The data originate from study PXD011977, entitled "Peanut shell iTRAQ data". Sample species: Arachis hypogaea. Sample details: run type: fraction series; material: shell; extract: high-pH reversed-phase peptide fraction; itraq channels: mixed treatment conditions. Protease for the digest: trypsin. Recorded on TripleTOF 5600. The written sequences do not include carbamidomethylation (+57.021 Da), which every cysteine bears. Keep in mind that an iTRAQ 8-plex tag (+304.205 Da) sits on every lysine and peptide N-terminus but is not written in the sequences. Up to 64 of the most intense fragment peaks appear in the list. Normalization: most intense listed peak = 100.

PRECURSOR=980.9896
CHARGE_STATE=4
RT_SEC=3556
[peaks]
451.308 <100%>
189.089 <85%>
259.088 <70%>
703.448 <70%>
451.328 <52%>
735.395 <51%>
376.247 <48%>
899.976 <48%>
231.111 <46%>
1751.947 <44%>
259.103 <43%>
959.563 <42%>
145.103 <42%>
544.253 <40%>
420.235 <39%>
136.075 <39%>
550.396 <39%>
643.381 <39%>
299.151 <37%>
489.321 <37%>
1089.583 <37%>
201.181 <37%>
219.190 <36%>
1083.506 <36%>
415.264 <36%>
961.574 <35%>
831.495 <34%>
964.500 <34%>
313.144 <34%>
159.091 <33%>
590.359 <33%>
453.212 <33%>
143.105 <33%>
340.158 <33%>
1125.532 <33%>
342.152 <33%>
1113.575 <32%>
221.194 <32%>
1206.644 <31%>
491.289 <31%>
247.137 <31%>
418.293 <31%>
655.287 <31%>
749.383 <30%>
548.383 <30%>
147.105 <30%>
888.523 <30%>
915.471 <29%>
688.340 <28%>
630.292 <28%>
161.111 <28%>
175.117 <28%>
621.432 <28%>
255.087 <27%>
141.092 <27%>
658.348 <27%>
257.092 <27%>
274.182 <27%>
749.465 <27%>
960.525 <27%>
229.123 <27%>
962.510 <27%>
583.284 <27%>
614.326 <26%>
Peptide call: WVIQGAINVDIGANPSAEGGEEDESVDDQAVK
Confidence: 0.90
Formula: C154[13C]14H266N44[15N]2O61; Monoisotopic mass: 3919.9537 Da; Precursor mass error: -6.2 ppm; Intensity explained: 17%; Cleavages seen: 9 of 31; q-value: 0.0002; Observed mass: 3919.929 Da
Explained peaks:
immonium W	159.09
b1	491.29
y2	550.40
b2	590.36
y3	621.43
b3	703.45
b4	831.50
b5	888.52
b6	959.56
y6-NH3	962.51
y18++	1083.51